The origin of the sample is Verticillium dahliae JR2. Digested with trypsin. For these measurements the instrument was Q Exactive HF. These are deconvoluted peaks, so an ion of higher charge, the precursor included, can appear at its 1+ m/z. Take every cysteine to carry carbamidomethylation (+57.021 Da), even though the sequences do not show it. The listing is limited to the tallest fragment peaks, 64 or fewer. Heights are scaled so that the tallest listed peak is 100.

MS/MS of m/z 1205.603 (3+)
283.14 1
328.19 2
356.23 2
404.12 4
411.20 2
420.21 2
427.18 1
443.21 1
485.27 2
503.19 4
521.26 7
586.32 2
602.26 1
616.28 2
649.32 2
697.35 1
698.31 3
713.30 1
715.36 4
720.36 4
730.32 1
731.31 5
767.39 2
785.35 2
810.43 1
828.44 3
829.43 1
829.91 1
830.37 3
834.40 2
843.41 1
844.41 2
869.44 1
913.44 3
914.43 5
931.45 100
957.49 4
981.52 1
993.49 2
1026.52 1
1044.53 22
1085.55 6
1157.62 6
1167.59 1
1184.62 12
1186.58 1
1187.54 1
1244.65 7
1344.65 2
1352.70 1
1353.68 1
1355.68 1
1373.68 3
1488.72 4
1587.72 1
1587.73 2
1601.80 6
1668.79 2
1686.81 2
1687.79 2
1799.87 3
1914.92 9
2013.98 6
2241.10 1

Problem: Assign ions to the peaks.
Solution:
m/z 420.21: y4
m/z 521.26: y5 +T
m/z 649.32: y6 +Q
m/z 720.36: y7 +A
m/z 834.40: y8 +N
m/z 931.45: y9 +P
m/z 1044.53: y10 +I
m/z 1157.62: y11 +L
m/z 1244.65: y12 +S
m/z 1373.68: y13 +E
m/z 1488.72: y14 +D
m/z 1601.80: y15 +L
m/z 356.23: b3 +NKI
m/z 485.27: b4 +E
m/z 586.32: b5 +T
m/z 715.36: b6 +E
m/z 828.44: b7 +L
m/z 957.49: b8 +E
m/z 1085.55: b9 +Q
m/z 1184.62: b10 +V
m/z 1344.65: b11 +C
m/z 1587.73: b13 +QD
m/z 1686.81: b14 +V
m/z 1799.87: b15 +L
m/z 1914.92: b16 +D
m/z 2013.98: b17 +V
m/z 913.44: y9-H2O
m/z 914.43: y9-NH3
m/z 1026.52: y10-H2O
m/z 1355.68: y13-H2O
m/z 697.35: b6-H2O
m/z 810.43: b7-H2O
m/z 1167.59: b10-NH3
m/z 785.35: b13-H2O^2+
m/z 1668.79: b14-H2O
m/z 283.14: int. PNA
m/z 328.19: int. DVL
m/z 404.12: int. CQD
m/z 411.20: int. PNAQ
m/z 443.21: int. DVLD
m/z 503.19: int. VCQD

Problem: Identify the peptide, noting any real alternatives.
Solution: NKIETELEQVCQDVLDVLDESLIPNAQTGESK
Assignment confidence: 0.90

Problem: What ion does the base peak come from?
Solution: m/z 931.45: y9, the last 9 residues (PNAQTGESK), charge 1+.

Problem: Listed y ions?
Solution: y4, y5, y6, y7, y8, y9, y10, y11, y12, y13, y14 and y15.

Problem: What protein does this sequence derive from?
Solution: 14-3-3 domain-containing protein (BJF96_g7438, A0A2J8BWQ1), residues 88 to 119.